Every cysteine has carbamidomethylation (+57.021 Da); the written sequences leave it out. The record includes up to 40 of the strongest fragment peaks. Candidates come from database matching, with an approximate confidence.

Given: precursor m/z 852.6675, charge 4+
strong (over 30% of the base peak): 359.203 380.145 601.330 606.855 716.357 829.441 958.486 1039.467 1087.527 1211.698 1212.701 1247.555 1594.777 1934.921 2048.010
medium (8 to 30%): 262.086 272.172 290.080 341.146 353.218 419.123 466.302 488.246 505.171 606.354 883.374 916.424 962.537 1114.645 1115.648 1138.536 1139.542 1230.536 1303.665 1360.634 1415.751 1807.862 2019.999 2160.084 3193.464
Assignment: TCNEKPSVLSVHLEPDQLICEELDLESPR - 99%
Chemical formula: C144H235N39O52S2; Precursor error: +0.7 ppm; Intensity explained: 61%; Backbone bonds with an ion: 15 of 28; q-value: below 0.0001; Observed mass: 3406.641 Da
Peak identities:
262.086: b2
272.172: y2
290.080: int CE
341.146: int PDQ
359.203: y3
419.123: int CEE
488.246: y4
505.171: b4
601.330: y5
716.357: y6
829.441: y7
916.424: b8
958.486: y8
1087.527: y9
1230.536: y10-NH3
1247.555: y10
1360.634: y11
1594.777: b14
1934.921: b17
2048.010: b18

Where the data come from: Source organism: Schistosoma mansoni. The proteins were cleaved with trypsin.